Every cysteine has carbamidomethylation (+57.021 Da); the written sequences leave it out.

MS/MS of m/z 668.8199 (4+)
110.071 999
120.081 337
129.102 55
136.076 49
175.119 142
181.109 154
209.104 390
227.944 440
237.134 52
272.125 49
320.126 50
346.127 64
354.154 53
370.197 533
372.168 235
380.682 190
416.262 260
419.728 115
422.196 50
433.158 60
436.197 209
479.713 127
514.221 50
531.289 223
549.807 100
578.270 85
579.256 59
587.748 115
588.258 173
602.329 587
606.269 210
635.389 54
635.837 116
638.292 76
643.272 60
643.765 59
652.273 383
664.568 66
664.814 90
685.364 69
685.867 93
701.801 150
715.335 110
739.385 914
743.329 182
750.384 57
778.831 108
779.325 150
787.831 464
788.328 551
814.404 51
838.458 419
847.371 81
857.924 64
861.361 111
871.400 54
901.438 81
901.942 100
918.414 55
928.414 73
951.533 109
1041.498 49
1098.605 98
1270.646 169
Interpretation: HAYSFHQSSEEVGDFLVHADLQR (very strong, 99%)
Formula: C118H170N34O38; Share of listed intensity explained: 89%; Cleavages seen: 18 of 22; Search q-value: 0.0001; Taxon: Heterocephalus glaber; Measured neutral mass: 2671.250 Da
Matched peaks:
110.071: immonium H
120.081: immonium F
136.076: immonium Y
175.119: y1
181.109: a2
209.104: b2
237.134: internal VH
272.125: internal VGD
320.126: internal GDF
346.127: internal SEE
354.154: b3-H2O
370.197: y6++
372.168: b3
416.262: y3
419.728: y7++
433.158: internal SSEE
436.197: b7++
479.713: b8++
514.221: b9-H2O++
531.289: y4
549.807: y9++
578.270: a5
587.748: b10++
588.258: b5-H2O
602.329: y5
606.269: b5
635.837: y11++
643.272: b11-H2O++
643.765: b11-NH3++
652.273: b11++
664.568: precursor-NH3++++
664.814: precursor-NH3++++ 13C
685.364: y12++
685.867: y12++ 13C
701.801: b12++
715.335: a6
739.385: y6
743.329: b6
778.831: b14-H2O++
779.325: b14-NH3++
787.831: b14++
788.328: b14++ 13C
814.404: y14++
838.458: y7
857.924: y15++
861.361: b15++
871.400: b7
901.438: y16++
901.942: y16++ 13C
951.533: y8
1098.605: y9
1270.646: y11

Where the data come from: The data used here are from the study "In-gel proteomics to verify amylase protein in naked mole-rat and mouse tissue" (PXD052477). Species listed for the study: Mus musculus and Heterocephalus glaber. The sample: extract: in-gel tryptic digest. The proteins were cleaved with trypsin. Data were collected with HCD fragmentation on Orbitrap Exploris 480.